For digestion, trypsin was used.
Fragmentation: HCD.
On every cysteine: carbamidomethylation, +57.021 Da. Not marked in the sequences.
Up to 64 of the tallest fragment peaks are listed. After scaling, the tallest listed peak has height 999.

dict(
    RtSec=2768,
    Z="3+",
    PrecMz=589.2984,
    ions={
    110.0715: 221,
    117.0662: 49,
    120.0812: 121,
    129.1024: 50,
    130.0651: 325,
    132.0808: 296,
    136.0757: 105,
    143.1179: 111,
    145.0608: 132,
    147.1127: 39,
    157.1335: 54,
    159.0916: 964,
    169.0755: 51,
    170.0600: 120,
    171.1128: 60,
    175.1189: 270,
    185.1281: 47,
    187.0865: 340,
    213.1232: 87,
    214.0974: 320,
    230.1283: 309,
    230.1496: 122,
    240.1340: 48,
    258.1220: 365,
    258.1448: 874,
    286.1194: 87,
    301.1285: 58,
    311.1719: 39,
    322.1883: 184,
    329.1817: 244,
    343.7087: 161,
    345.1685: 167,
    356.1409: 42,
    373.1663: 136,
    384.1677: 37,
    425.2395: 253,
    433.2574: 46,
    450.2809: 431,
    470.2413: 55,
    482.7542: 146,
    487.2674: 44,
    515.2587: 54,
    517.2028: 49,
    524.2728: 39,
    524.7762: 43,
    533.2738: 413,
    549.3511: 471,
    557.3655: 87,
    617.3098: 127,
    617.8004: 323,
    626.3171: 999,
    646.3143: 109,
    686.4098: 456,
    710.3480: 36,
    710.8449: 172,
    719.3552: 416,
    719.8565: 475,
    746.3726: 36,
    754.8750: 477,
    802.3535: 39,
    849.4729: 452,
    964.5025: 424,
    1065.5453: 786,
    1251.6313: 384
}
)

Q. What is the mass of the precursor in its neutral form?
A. First m/z − 1.00728, then × 3: 1764.873 Da.

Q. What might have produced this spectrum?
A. SGIAWWTDYHVKFR
Conf.: high
Next best: nothing close

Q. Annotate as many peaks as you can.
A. 110.0715 imm H | 117.0662 a2+ | 120.0812 imm F | 136.0757 imm Y | 143.1179 internal GI-CO | 145.0608 b2+ | 157.1335 internal IA-CO | 159.0916 imm W | 171.1128 internal GI | 175.1189 y1+ | 185.1281 internal IA | 230.1283 internal AW-CO | 230.1496 a3+ | 240.1340 b3-H2O+ | 258.1220 internal AW | 258.1448 b3+ | 301.1285 internal YH | 311.1719 b4-H2O+ | 322.1883 y2+ | 329.1817 b4+ | 343.7087 y5++ | 345.1685 internal WW-CO | 373.1663 internal WW | 425.2395 y6++ | 433.2574 y3-NH3+ | 450.2809 y3+ | 482.7542 y7++ | 487.2674 a5+ | 515.2587 b5+ | 517.2028 internal TDYH | 524.2728 y8-H2O++ | 524.7762 y8-H2O++ M+1 | 533.2738 y8++ | 549.3511 y4+ | 617.3098 y9-H2O++ | 617.8004 y9-NH3++ | 626.3171 y9++ | 686.4098 y5+ | 710.3480 y10-H2O++ | 710.8449 y10-NH3++ | 719.3552 y10++ | 719.8565 y10++ M+1 | 754.8750 y11++ | 849.4729 y6+ | 964.5025 y7+ | 1065.5453 y8+ | 1251.6313 y9+

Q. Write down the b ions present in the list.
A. b2, b3, b4 and b5.

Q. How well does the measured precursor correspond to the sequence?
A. Compared with the calculated m/z (589.2985), the error amounts to -0.1 ppm.

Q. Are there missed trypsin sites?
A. 1 altogether: after K12.

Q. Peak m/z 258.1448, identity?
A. Ion: b3+. m/z: 258.1448. Corresponds to the first 3 residues (SGI), charge 1+.